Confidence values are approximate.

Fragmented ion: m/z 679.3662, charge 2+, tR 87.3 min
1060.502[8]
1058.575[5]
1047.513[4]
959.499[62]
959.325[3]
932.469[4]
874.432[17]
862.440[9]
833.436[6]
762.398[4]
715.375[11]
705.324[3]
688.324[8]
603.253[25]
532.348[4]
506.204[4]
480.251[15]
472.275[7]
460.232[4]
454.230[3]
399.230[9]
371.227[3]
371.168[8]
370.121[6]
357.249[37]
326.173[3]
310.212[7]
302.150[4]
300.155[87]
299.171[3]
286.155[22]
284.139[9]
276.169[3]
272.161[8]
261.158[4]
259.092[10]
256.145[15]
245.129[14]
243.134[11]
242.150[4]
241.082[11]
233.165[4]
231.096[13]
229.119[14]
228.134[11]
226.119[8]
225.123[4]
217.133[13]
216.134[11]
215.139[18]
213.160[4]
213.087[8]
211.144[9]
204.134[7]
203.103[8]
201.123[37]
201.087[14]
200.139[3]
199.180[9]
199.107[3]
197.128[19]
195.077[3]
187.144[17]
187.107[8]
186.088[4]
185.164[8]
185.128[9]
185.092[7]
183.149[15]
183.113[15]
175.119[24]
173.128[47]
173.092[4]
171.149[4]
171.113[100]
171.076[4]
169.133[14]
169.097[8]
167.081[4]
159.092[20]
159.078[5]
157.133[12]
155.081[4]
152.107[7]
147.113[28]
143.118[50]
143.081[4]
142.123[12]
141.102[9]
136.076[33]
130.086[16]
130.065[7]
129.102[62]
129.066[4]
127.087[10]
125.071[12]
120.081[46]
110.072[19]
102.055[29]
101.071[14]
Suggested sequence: VAEVPFGWDPIK
Probability: 0.90
Modified residues: none | Explained intensity: 45% | Bonds covered: 8 of 11 | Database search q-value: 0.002 | Measured neutral mass: 1356.718 Da
Fragment assignments: 147.11 (y1), 357.25 (y3), 472.28 (y4), 715.38 (y6), 862.44 (y7), 959.50 (y8), 480.25 (y8++), 1058.58 (y9), 171.11 (b2), 300.16 (b3), 129.10 (y1-H2O), 130.09 (y1-NH3), 143.12 (a2), 272.16 (a3), 302.15 (internal PFG), 326.17 (internal EVP), 506.20 (internal FGWD), 603.25 (internal PFGWD), 102.06 (imm(E)), 120.08 (imm(F)), 159.09 (imm(W))

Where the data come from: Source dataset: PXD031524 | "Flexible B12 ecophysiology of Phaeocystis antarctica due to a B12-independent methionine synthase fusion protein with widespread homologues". Sample organism: Phaeocystis antarctica. Enzyme used for proteolysis: trypsin. Instrument of acquisition: Q Exactive.